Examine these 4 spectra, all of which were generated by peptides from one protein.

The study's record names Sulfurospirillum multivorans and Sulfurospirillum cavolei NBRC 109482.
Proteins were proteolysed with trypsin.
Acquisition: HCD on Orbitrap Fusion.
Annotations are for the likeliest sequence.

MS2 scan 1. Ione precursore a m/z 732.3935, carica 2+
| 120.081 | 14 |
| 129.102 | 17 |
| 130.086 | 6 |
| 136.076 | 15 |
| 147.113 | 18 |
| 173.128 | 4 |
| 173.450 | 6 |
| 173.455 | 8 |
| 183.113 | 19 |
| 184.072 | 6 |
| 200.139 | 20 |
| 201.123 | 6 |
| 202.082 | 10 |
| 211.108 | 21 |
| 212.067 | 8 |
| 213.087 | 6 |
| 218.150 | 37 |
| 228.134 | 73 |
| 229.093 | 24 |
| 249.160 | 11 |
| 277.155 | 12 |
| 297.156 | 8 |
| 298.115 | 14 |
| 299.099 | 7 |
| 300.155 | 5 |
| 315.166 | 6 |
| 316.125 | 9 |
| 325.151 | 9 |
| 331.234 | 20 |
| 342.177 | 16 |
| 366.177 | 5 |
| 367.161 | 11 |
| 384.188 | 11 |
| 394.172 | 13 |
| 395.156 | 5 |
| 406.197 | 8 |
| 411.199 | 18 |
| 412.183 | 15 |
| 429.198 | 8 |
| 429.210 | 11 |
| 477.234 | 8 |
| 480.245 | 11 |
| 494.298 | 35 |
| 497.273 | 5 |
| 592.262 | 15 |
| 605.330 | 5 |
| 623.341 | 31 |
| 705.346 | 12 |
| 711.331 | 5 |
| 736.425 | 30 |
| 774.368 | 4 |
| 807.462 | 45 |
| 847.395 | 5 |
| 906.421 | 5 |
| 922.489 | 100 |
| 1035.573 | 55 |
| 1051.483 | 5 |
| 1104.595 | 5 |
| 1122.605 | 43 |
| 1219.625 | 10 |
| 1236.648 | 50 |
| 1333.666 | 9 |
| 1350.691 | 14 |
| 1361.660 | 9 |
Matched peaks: y1 = 147.113 | y2 = 218.150 | y3 = 331.234 | y4 = 494.298 | y5 = 623.341 | y6 = 736.425 | y7 = 807.462 | y8 = 922.489 | y9 = 1035.573 | y10 = 1122.605 | y11 = 1236.648 | y12 = 1350.691 | b2 = 228.134 | b3 = 342.177 | b4 = 429.210 | y1-H2O = 129.102 | y1-NH3 = 130.086 | y2-NH3 = 201.123 | y5-H2O = 605.330 | y10-H2O = 1104.595 | y11-NH3 = 1219.625 | y12-NH3 = 1333.666 | b2-NH3 = 211.108 | b3-NH3 = 325.151 | b4-H2O = 411.199 | b4-NH3 = 412.183 | b7-NH3 = 711.331 | a2 = 200.139 | internal-NS-H2O = 184.072 | internal-NS = 202.082 | internal-NN = 229.093 | internal-YI-CO = 249.160 | internal-YI = 277.155 | internal-NSL-H2O = 297.156 | internal-NNS-H2O = 298.115 | internal-LDA = 300.155 | internal-NSL = 315.166 | internal-NNS = 316.125 | internal-LEY = 406.197 | internal-DALE = 429.198 | internal-ALEY = 477.234 | imm(Y) = 136.076
Candidate sequences:
* INNSLDALEYIAK (99%)

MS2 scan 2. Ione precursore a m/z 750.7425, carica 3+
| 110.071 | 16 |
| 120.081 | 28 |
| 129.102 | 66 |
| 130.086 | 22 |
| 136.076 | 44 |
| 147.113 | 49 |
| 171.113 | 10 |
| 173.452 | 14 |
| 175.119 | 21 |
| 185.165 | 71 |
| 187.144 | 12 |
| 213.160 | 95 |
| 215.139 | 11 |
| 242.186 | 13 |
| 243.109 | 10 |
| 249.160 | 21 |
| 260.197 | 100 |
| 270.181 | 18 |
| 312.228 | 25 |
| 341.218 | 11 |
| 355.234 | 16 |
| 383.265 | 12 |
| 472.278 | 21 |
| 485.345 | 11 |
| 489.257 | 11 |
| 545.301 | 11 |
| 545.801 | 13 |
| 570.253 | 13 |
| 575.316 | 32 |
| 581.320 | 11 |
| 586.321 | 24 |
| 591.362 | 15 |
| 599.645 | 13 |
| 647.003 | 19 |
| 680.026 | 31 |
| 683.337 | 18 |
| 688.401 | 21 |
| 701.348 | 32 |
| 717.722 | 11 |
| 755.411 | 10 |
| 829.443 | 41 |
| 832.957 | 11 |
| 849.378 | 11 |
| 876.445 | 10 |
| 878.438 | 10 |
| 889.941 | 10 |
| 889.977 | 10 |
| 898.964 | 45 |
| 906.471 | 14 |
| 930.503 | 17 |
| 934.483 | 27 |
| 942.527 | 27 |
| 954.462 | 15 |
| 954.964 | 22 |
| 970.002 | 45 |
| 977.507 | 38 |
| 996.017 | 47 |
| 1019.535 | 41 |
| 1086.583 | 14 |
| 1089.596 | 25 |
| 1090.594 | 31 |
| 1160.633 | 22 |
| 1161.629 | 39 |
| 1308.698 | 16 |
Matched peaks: y1 = 147.113 | y2 = 260.197 | y4 = 472.278 | y5 = 586.321 | y6 = 701.348 | y7 = 829.443 | y8 = 942.527 | y9 = 1089.596 | y9(2+) = 545.301 | y10 = 1160.633 | y16(2+) = 898.964 | y17(2+) = 934.483 | y18(2+) = 970.002 | y18(3+) = 647.003 | y19(2+) = 1019.535 | y19(3+) = 680.026 | y20(3+) = 717.722 | b2 = 213.160 | b3 = 312.228 | b4 = 383.265 | b6 = 591.362 | b9 = 906.471 | b10 = 977.507 | b10(2+) = 489.257 | b11 = 1090.594 | b11(2+) = 545.801 | b12 = 1161.629 | b12(2+) = 581.320 | b13 = 1308.698 | b16(2+) = 832.957 | b17(2+) = 889.977 | b19(2+) = 996.017 | y1-H2O = 129.102 | y1-NH3 = 130.086 | y2-H2O = 242.186 | y6-H2O = 683.337 | a2 = 185.165 | internal-VA = 171.113 | internal-LVAA = 355.234 | imm(H) = 110.071 | imm(F) = 120.081
Candidate sequences:
* VLVAAHGEEALAFLKDNPDIK (99%)

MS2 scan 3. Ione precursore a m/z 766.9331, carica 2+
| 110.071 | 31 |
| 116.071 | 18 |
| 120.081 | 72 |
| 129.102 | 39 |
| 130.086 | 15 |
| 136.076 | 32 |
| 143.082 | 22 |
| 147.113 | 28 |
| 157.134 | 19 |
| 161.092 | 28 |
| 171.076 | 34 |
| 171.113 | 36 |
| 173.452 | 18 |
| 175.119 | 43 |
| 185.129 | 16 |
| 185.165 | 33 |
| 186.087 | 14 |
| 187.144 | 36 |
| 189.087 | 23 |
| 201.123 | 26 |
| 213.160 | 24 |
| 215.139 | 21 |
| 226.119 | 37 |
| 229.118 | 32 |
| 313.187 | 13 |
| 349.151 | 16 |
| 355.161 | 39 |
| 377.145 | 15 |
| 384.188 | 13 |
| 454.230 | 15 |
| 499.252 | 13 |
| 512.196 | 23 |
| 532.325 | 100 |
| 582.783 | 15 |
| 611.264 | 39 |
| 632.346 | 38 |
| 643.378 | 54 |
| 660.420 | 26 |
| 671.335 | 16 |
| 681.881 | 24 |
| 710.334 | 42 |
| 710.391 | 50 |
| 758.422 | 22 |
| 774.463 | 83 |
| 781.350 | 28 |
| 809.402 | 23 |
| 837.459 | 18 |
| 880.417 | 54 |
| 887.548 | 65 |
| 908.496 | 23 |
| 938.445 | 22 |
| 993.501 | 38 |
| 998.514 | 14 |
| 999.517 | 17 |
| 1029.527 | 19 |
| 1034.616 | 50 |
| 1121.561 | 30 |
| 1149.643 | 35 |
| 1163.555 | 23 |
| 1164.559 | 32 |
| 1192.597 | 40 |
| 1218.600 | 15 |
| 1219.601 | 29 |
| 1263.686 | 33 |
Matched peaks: y1 = 175.119 | y4 = 532.325 | y5 = 660.420 | y6 = 774.463 | y7 = 887.548 | y8 = 1034.616 | y9 = 1149.643 | y10 = 1263.686 | y10(2+) = 632.346 | y11(2+) = 681.881 | y12(2+) = 710.391 | b2 = 171.113 | b5 = 499.252 | precursor-NH3(2+) = 758.422 | internal-NDF = 377.145 | imm(F) = 120.081
Candidate sequences:
* IGVNDFINKPFLR (99%)

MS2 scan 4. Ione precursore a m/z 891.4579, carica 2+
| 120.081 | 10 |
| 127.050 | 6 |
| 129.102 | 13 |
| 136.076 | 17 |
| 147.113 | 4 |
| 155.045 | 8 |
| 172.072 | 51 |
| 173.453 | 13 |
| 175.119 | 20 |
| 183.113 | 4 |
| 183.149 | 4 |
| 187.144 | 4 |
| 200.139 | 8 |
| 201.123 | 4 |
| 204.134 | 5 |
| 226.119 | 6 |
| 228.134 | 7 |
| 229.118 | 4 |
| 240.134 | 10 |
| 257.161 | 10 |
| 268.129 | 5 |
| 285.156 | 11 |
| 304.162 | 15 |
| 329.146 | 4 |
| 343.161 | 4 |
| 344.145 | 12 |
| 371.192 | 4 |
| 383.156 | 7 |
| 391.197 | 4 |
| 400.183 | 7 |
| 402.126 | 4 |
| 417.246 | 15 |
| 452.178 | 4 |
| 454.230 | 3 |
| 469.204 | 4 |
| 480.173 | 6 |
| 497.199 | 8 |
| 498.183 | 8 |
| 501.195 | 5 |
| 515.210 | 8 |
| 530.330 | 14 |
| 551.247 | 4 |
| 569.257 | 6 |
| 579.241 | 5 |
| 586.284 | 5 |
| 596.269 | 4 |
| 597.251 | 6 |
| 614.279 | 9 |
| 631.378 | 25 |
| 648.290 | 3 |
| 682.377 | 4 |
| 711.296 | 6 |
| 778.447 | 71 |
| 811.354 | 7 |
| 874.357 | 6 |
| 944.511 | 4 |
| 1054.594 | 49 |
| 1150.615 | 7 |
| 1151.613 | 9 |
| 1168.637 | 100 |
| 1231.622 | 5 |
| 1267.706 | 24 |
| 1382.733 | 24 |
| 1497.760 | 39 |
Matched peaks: y1 = 175.119 | y2 = 304.162 | y3 = 417.246 | y4 = 530.330 | y5 = 631.378 | y6 = 778.447 | y8 = 1054.594 | y9 = 1168.637 | y10 = 1267.706 | y11 = 1382.733 | y12 = 1497.760 | b2 = 172.072 | b3 = 285.156 | b4 = 400.183 | b5 = 515.210 | b6 = 614.279 | y9-NH3 = 1151.613 | b2-NH3 = 155.045 | b3-NH3 = 268.129 | b4-NH3 = 383.156 | b5-H2O = 497.199 | b5-NH3 = 498.183 | b6-H2O = 596.269 | b6-NH3 = 597.251 | b7-NH3 = 711.296 | b8-NH3 = 874.357 | a3 = 257.161 | a6 = 586.284 | internal-NI-CO = 200.139 | internal-ID-CO = 201.123 | internal-NI = 228.134 | internal-ID = 229.118 | internal-DVN = 329.146 | internal-NID = 343.161 | internal-IDD = 344.145 | internal-NYI = 391.197 | imm(F) = 120.081 | imm(Y) = 136.076
Candidate sequences:
* GNIDDVNYIFTLIER (99%)

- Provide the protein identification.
  diguanylate cyclase (SMUL_0864, A0AA86AME1, Sulfurospirillum multivorans).

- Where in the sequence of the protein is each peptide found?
  GNIDDVNYIFTLIER (105-119), VLVAAHGEEALAFLKDNPDIK (152-172), IGVNDFINKPFLR (221-233), INNSLDALEYIAK (240-252).

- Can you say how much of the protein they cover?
  A total of 62 of 417 residues (15%).